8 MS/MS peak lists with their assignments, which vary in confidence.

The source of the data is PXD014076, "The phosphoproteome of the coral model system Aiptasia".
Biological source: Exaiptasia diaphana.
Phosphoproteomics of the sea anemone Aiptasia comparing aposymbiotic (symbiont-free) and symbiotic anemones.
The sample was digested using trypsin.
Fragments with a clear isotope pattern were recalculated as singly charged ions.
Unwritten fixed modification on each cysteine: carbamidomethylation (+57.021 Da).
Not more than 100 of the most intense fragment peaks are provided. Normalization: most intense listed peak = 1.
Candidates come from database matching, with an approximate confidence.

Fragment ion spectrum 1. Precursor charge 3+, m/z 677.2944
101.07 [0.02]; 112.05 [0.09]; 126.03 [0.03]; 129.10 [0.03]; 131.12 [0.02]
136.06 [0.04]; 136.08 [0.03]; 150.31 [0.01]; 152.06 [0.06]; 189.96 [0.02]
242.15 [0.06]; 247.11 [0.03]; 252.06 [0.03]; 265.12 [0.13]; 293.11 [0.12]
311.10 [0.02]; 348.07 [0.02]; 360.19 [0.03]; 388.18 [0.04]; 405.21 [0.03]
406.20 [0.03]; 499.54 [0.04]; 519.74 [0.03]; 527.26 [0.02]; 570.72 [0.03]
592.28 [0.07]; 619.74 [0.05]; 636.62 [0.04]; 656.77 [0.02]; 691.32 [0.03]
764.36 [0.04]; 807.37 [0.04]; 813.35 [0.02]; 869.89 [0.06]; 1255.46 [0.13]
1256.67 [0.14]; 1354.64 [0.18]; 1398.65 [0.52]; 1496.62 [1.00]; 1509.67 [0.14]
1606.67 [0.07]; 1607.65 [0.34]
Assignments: y5 at 592.28, y11^2+ at 656.77, y13 at 1496.62, b2 at 293.11, b3 at 406.20, y1-H2O at 129.10, y13-H3PO4 at 1398.65, y14-H2O at 1606.67, y14-NH3 at 1607.65, b3-H2O at 388.18, a2 at 265.12, int IQ at 242.15, int YIQ at 405.21, int PSADR at 527.26, immonium Q at 101.07, immonium Y at 136.08
Peptide matches:
1) EYIQPSADRPNS(ph)PCSTK, 90%
Modified residues: phosphorylation on S12; Matched intensity: 64%; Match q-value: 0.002; Order not fixed by the main ion series: E1-Y2, P5-S6, A7-S12, P13-K17

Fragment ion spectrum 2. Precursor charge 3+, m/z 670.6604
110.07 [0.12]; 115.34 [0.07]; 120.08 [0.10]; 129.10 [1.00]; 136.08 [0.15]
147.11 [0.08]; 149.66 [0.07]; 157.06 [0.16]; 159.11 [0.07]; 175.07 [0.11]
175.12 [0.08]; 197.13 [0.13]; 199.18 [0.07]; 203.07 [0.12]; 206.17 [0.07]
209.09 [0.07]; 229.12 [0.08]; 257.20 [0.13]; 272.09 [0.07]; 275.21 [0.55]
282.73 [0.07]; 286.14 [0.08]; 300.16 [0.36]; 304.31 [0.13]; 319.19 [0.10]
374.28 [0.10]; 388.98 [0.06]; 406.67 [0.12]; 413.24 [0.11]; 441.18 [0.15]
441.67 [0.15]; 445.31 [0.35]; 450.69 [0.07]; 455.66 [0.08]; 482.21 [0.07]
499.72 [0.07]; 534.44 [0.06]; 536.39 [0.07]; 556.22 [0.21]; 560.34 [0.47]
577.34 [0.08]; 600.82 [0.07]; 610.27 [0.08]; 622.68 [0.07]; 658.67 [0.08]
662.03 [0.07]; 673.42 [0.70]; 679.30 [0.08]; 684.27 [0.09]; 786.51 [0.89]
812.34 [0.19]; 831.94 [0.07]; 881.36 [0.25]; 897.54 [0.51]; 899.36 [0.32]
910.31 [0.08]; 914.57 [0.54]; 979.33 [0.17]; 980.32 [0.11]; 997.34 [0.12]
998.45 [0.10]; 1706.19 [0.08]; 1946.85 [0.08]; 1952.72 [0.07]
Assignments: y1 at 147.11, y2 at 275.21, y3 at 374.28, y4 at 445.31, y5 at 560.34, y6 at 673.42, y7 at 786.51, y8 at 914.57, b2 at 203.07, b7 at 910.31, b7^2+ at 455.66, b8 at 997.34, y1-H2O at 129.10, y2-H2O at 257.20, y8-NH3 at 897.54, b3-H3PO4 at 272.09, b5-H3PO4 at 556.22, b6-H3PO4 at 684.27, b7-H3PO4 at 812.34, b7-H3PO4^2+ at 406.67, b8-H3PO4 at 899.36, b8-H2O at 979.33, b8-NH3 at 980.32, b9-H3PO4^2+ at 499.72, a2 at 175.07, int LD at 229.12, int DAV at 286.14, int LDA at 300.16, int LLDA at 413.24, immonium H at 110.07, immonium F at 120.08
Peptide matches:
1) SDS(ph)FHQQSVQLLDAVKK, 95%
Modified residues: phosphorylation on S3; Matched intensity: 73%; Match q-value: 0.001; Order not fixed by the main ion series: S1-D2, S3-Q7

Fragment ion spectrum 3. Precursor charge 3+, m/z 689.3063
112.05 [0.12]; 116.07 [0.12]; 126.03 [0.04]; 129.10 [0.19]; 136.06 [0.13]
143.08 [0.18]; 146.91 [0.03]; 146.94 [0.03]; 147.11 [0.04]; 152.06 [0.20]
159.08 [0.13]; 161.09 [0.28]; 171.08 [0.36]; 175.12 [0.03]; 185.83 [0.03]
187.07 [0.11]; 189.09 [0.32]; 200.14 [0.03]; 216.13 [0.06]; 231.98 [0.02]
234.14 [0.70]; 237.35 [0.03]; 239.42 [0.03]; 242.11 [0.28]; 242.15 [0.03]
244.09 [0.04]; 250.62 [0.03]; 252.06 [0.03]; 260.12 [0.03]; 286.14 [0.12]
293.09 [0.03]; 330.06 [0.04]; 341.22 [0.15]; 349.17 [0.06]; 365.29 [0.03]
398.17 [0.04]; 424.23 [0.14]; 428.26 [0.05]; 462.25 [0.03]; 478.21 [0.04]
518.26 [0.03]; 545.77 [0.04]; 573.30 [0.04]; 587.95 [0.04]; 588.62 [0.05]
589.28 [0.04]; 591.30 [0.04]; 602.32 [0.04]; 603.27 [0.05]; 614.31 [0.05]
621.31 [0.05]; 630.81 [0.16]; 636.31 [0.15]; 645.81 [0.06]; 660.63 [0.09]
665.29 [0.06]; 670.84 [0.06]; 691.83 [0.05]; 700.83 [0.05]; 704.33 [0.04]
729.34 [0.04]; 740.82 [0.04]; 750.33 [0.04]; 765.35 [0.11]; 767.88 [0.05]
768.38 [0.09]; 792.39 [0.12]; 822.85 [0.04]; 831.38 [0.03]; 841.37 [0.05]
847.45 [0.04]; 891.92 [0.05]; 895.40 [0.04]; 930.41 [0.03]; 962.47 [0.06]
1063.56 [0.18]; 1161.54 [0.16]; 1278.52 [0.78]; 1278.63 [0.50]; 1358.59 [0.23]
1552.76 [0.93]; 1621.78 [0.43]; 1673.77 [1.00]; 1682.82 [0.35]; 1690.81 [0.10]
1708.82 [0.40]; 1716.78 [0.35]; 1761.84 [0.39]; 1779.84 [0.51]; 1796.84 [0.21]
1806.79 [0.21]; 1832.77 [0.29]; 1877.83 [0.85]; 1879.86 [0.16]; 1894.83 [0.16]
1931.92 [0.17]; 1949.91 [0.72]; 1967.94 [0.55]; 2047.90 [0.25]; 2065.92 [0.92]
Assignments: y1 at 147.11, y2 at 234.14, y3 at 349.17, y4 at 478.21, y5 at 591.30, y8 at 847.45, y8^2+ at 424.23, y9 at 962.47, y10^2+ at 545.77, y11^2+ at 602.32, y12^2+ at 670.84, y14 at 1552.76, y16 at 1806.79, y17 at 1877.83, b2 at 189.09, b3 at 260.12, b17 at 1832.77, y1-H2O at 129.10, y2-H2O at 216.13, y14-H2O^2+ at 767.88, y15-H3PO4 at 1621.78, y16-H3PO4 at 1708.82, y17-H3PO4 at 1779.84, y17-H2O^2+ at 930.41, b2-H2O at 171.08, b3-H2O at 242.11, a2 at 161.09, prec at 2065.92, int DGA at 244.09, y14-H2O^2+ isotope at 768.38
Peptide matches:
1) STASS(ph)PDHIQDGAKLEDSK, 80%
2) STAS(ph)SPDHIQDGAKLEDSK, 15%
Same sequence; the site is what is uncertain.

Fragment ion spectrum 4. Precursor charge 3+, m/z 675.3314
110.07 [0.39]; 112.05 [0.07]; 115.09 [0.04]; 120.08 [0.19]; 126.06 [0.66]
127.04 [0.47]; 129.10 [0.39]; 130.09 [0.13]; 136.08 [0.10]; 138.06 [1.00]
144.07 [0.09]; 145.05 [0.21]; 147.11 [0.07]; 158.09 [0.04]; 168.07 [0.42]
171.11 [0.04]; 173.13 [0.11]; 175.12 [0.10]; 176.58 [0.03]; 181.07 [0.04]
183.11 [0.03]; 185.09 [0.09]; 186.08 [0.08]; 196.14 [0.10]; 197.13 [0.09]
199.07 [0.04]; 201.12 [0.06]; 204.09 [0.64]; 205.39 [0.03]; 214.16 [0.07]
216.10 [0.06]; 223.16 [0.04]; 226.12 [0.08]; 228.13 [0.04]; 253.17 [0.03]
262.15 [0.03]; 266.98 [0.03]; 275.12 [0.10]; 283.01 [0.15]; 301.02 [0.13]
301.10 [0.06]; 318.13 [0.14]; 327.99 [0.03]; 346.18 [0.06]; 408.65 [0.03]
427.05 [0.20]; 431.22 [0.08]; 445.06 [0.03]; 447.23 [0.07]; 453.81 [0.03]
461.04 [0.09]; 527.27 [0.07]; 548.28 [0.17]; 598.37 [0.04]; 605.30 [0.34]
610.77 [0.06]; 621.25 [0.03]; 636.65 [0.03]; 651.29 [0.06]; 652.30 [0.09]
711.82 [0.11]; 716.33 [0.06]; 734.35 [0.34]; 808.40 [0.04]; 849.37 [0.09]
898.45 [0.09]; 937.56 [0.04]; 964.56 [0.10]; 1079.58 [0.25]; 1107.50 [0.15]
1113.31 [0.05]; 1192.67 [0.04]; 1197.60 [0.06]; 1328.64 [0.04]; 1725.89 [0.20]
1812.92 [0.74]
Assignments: y1 at 175.12, y3 at 346.18, y4 at 447.23, y5 at 548.28, y6 at 605.30, y7 at 734.35, y8 at 849.37, b2 at 201.12, b5 at 598.37, y1-NH3 at 158.09, y7-H2O at 716.33, y13-H3PO4 at 1328.64, y16-H3PO4 at 1725.89, y17-H3PO4 at 1812.92, b2-H2O at 183.11, b9-H3PO4 at 964.56, b11-H3PO4 at 1192.67, a2 at 173.13
Peptide matches:
1) ISQLRPS(ph)ISLDEGTTGNR, 50%
2) ISQLRPSIS(ph)LDEGTTGNR, 50%
Same sequence; the site is what is uncertain.

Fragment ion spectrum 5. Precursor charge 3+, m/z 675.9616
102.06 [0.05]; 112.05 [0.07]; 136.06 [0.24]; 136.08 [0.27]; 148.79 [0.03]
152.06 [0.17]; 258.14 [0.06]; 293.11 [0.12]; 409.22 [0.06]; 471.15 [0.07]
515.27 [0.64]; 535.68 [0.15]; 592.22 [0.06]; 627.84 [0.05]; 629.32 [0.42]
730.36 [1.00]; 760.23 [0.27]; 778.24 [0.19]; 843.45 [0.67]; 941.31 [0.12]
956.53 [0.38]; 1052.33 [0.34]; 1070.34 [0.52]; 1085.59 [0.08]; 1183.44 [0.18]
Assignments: y4 at 515.27, y4^2+ at 258.14, y5 at 629.32, y6 at 730.36, y7 at 843.45, y8 at 956.53, y9 at 1085.59, b6 at 778.24, b7 at 941.31, b7^2+ at 471.15, b8 at 1070.34, b8^2+ at 535.68, b9 at 1183.44, b9^2+ at 592.22, b6-H2O at 760.23, b8-H2O at 1052.33, a1 at 102.06, int YE at 293.11, immonium Y at 136.08
Peptide matches:
1) EHS(ph)DTQYEILTNPGWR, 80%
2) EHSDT(ph)QYEILTNPGWR, 5%
Same sequence; the site is what is uncertain.

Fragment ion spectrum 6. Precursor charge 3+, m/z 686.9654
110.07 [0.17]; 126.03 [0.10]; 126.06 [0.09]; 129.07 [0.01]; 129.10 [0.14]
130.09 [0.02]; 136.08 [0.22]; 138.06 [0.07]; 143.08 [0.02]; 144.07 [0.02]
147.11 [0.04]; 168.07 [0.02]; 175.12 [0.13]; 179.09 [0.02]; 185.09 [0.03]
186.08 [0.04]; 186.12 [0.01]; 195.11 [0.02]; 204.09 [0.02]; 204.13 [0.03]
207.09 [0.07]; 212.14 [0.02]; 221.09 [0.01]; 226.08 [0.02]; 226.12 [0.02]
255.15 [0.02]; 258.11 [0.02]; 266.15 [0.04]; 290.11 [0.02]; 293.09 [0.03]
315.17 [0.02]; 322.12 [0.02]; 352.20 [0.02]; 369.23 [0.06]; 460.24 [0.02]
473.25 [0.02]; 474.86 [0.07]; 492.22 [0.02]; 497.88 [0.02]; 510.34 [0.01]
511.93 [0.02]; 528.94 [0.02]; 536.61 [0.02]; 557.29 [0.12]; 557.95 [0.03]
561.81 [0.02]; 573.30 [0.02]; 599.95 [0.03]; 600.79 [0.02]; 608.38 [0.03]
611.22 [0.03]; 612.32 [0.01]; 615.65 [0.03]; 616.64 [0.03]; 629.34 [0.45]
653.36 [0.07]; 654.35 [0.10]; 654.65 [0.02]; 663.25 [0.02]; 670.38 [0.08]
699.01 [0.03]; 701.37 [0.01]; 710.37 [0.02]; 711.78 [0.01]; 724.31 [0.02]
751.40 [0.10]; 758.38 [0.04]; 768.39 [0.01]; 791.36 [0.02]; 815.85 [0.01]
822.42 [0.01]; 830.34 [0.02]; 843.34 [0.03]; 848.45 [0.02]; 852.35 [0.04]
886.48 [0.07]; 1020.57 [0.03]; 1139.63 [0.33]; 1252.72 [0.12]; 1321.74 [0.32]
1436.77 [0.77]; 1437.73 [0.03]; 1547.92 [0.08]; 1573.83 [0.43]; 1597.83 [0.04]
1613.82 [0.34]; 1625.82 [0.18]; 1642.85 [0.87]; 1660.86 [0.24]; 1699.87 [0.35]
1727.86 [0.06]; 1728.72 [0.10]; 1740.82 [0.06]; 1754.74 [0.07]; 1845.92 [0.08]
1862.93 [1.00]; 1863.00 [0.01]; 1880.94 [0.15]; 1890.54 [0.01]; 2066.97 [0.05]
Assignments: y1 at 175.12, y3 at 369.23, y5 at 629.34, y5^2+ at 315.17, y6 at 758.38, y7 at 886.48, y9 at 1139.63, y10 at 1252.72, b2 at 221.09, y2-NH3 at 255.15, y3-NH3 at 352.20, y5-NH3 at 612.32, y9-NH3^2+ at 561.81, y11-H3PO4 at 1321.74, y12-H3PO4 at 1436.77, y13-H3PO4 at 1573.83, y14-H3PO4 at 1740.82, b3-H3PO4 at 290.11, immonium H at 110.07, immonium Y at 136.08
Peptide matches:
1) YGS(ph)HDS(ph)LPRKEPYPPR, 99%
Modified residues: phosphorylation on S3 and phosphorylation on S6; Matched intensity: 36%; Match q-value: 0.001; Order not fixed by the main ion series: Y1-G2, S3-S6, P8-R9, P12-Y13

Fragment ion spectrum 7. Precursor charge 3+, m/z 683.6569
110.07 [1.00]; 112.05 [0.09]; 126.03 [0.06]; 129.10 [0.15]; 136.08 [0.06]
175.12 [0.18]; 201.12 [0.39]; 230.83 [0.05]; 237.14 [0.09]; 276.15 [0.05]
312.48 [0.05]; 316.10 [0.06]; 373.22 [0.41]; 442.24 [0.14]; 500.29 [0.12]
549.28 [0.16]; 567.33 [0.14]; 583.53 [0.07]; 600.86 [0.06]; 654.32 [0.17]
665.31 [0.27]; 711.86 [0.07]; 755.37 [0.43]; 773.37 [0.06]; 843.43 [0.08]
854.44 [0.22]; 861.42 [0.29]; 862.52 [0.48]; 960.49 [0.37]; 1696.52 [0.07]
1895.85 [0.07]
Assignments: y1 at 175.12, y3 at 373.22, b5 at 665.31, b7 at 861.42, b8 at 960.49, b9^2+ at 549.28, b13^2+ at 755.37, y4-H3PO4 at 442.24, y6-H3PO4 at 654.32, y8-H3PO4 at 854.44, b5-H3PO4 at 567.33, b8-H3PO4 at 862.52, b9-H3PO4^2+ at 500.29, int VT at 201.12, int VH at 237.14, immonium H at 110.07
Peptide matches:
1) RES(ph)IVPVVHVTPDS(ph)PTR, 90%
2) RES(ph)IVPVVHVT(ph)PDSPTR, 5%
Same sequence; the site is what is uncertain.
Modified residues: phosphorylation on S3 and phosphorylation on S14; Matched intensity: 82%; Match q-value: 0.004; Order not fixed by the main ion series: R1-V5, P6-V7, V10-D13, P15-T16

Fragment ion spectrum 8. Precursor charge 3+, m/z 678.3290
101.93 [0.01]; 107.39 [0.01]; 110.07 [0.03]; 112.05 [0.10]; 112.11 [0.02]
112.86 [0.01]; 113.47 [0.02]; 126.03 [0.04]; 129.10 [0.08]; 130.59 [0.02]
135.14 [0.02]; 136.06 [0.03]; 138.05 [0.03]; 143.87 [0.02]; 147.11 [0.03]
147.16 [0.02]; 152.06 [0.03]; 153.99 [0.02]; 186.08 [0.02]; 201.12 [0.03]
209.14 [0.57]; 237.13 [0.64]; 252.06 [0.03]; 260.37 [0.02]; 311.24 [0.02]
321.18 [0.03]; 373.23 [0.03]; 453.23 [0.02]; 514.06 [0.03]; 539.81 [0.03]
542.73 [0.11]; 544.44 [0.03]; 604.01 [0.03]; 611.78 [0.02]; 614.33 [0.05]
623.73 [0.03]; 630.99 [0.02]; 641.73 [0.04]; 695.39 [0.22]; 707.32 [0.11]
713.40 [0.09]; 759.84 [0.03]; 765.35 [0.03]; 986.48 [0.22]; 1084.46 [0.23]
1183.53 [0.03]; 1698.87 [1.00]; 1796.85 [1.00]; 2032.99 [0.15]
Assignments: y1 at 147.11, y3 at 321.18, y7 at 707.32, y10 at 1084.46, y10^2+ at 542.73, y11 at 1183.53, y17 at 1796.85, b2 at 237.13, y1-H2O at 129.10, y10-H3PO4 at 986.48, y17-H3PO4 at 1698.87, a2 at 209.14, prec at 2032.99, int PFK at 373.23, int PGSPFK at 614.33, immonium H at 110.07
Peptide matches:
1) HVPGSPFKVPIS(ph)PSSDSSK, 90%
Modified residues: phosphorylation on S12; Matched intensity: 79%; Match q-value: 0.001; Order not fixed by the main ion series: H1-V2, P3-K8, P10-S12, P13-D16